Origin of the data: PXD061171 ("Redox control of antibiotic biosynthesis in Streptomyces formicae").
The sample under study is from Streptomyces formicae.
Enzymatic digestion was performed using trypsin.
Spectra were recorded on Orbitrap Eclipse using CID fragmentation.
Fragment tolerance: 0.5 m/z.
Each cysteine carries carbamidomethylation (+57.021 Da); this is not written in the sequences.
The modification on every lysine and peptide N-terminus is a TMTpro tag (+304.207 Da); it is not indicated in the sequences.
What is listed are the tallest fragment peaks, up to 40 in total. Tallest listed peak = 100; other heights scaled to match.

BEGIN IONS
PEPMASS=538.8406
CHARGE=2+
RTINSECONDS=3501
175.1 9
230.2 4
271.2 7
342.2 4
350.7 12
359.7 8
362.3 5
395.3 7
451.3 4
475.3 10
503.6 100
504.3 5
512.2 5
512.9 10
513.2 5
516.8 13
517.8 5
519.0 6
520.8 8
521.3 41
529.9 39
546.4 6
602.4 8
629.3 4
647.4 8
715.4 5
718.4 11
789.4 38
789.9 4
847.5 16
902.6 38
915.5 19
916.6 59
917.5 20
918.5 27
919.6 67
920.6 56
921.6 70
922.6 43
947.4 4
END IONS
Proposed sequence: GLATAALR [0.99]
PTMs: only the fixed ones
Chemical formula: C41[13C]7H86N12[15N]2O13
Theoretical neutral mass: 1075.6674 Da
Bond coverage: 7 of 7
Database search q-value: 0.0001
Neutral mass: 1075.667 Da
Residues the ladder does not order: none
Identified fragments:
y1 175.1
y2-NH3 271.2
y3-NH3 342.2
b1 362.3
b2 475.3
y5-H2O 513.2
p-H2O^2 529.9
b3 546.4
y6 602.4
b4-H2O 629.3
b4 647.4
y7 715.4
b5 718.4
b6 789.4
b7 902.6